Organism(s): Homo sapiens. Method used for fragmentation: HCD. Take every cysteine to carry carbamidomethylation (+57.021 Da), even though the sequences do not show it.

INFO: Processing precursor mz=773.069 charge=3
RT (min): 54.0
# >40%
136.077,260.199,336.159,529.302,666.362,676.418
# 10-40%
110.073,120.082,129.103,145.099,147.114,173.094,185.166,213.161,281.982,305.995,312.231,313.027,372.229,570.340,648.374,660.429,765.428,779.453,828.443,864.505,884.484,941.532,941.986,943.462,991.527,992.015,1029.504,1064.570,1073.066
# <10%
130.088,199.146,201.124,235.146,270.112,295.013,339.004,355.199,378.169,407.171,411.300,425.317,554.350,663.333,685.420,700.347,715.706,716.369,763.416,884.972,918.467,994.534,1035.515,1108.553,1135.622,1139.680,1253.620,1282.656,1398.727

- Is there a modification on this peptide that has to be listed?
  No, none.

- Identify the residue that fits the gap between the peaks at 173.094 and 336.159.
  The spacing of 163.065 matches tyrosine (Y), whose residue mass is 163.063.

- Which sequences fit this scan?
  TAYVDLEKDFAAEVVHPGDLK
ID confidence: 99%
Lower-ranked matches: none close

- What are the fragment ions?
  110.073 [H immonium], 120.082 [F immonium], 129.103 [y1-18], 130.088 [y1-17], 136.077 [Y immonium], 145.099 [a2], 147.114 [y1], 173.094 [b2], 199.146 [int VV], 260.199 [y2], 270.112 [int PGD], 336.159 [b3], 378.169 [int YVD], 407.171 [int HPGD], 529.302 [y5], 663.333 [b6], 666.362 [y6], 715.706 [y19^3+], 763.416 [y14^2+], 765.428 [y7], 864.505 [y8], 884.484 [y16^2+], 941.986 [y17^2+], 943.462 [b17^2+], 991.527 [y18^2+], 1029.504 [b19^2+], 1035.515 [b9], 1064.570 [y10], 1073.066 [y19^2+], 1108.553 [y20^2+], 1135.622 [y11], 1253.620 [b11]